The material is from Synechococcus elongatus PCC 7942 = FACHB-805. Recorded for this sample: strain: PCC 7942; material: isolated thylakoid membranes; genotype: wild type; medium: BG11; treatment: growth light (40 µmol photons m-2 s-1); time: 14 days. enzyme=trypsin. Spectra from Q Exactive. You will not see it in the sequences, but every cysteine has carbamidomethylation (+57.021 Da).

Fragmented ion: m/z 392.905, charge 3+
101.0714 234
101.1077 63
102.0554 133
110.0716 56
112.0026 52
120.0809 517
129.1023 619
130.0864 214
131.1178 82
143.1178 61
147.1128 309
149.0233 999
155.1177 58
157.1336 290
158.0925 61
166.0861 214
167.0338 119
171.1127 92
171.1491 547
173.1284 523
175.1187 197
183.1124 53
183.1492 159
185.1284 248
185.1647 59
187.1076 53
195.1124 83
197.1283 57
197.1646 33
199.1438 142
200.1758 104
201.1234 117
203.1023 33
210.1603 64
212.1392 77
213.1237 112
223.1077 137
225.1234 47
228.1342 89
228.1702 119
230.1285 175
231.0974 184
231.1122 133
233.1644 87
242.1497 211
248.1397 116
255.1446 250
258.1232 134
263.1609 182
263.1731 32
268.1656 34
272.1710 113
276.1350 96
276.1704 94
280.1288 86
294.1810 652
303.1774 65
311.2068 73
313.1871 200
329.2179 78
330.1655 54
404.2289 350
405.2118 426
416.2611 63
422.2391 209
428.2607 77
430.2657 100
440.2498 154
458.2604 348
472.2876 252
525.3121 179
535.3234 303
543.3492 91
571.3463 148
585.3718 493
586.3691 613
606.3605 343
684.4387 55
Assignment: KVTEIAIQFK [99%]
Elemental formula: C55H93N13O15
Calculated mass: 1175.6914 Da
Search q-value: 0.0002
Protein's organism: Synechococcus elongatus
Annotated peaks: [(101.0714, "immonium Q"), (101.1077, "a(1)"), (102.0554, "immonium E"), (120.0809, "immonium F"), (129.1023, "y(1)-H2O"), (130.0864, "y(1)-NH3"), (147.1128, "y(1)"), (200.1758, "a(2)"), (210.1603, "b(2)-H2O"), (228.1702, "b(2)"), (268.1656, "y(4)^2"), (276.1704, "y(2)-H2O"), (294.1810, "y(2)"), (311.2068, "b(3)-H2O"), (313.1871, "internal AIQ"), (329.2179, "b(3)"), (330.1655, "internal VTE"), (404.2289, "y(3)-H2O"), (405.2118, "y(3)-NH3"), (422.2391, "y(3)"), (430.2657, "a(4)"), (440.2498, "b(4)-H2O"), (458.2604, "b(4)"), (535.3234, "y(4)"), (543.3492, "a(5)"), (571.3463, "b(5)"), (606.3605, "y(5)")]